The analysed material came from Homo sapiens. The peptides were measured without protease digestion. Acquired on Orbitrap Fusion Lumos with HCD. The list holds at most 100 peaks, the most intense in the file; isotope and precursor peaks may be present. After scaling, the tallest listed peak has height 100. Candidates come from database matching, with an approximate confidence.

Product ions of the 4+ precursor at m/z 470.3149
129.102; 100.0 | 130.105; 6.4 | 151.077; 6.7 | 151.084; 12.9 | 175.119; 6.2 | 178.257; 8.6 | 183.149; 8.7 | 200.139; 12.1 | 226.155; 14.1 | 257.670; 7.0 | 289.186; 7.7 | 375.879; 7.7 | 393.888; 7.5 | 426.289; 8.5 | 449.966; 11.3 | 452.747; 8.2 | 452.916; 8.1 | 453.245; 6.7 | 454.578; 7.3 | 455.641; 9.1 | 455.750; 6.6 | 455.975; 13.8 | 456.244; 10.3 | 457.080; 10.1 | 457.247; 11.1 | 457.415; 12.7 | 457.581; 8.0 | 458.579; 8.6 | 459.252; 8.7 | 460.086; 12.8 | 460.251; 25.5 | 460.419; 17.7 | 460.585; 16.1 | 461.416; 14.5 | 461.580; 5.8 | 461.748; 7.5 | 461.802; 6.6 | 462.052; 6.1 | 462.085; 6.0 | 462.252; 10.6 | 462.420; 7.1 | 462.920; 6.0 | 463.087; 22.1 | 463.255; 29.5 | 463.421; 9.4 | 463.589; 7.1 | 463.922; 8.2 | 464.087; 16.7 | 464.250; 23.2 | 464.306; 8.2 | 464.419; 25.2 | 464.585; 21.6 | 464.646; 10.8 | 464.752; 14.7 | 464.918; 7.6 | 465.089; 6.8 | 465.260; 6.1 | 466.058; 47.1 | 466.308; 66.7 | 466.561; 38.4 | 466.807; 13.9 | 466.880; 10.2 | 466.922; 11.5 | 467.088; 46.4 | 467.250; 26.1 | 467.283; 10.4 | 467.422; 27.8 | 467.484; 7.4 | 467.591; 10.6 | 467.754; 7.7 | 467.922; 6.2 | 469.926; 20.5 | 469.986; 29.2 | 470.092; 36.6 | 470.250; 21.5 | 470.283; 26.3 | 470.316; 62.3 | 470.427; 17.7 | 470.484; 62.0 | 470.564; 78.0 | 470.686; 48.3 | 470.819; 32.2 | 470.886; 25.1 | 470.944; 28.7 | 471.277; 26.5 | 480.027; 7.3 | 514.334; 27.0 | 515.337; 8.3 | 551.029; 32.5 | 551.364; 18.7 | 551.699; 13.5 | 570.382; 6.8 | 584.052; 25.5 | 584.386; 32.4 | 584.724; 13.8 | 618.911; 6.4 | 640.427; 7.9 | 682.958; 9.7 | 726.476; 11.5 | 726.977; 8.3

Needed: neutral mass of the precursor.
1877.230 Da, the result of (m/z minus 1.00728) times 4.

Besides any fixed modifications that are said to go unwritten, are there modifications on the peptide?
None.

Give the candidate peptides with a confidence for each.
KVAKSPKKAKVAKPKKAA
Reliability: 0.99

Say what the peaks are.
y3+ = 289.186, y11++ = 570.382, y14++ = 726.476, y16+++ = 551.029, y17+++ = 584.052, b5+ = 514.334, b5++ = 257.670, b12++ = 618.911, b13++ = 682.958, b13+++ = 455.641, parent-NH3++++ = 466.058, parent++++ = 470.316, b13+++ isotope = 455.975, parent-NH3++++ isotope = 466.308, parent-NH3++++ 2nd isotope = 466.561, parent++++ isotope = 470.564, parent++++ 2nd isotope = 470.819, b5+ isotope = 515.337, y16+++ isotope = 551.364, y16+++ 2nd isotope = 551.699, y17+++ isotope = 584.386, y17+++ 2nd isotope = 584.724, y14++ isotope = 726.977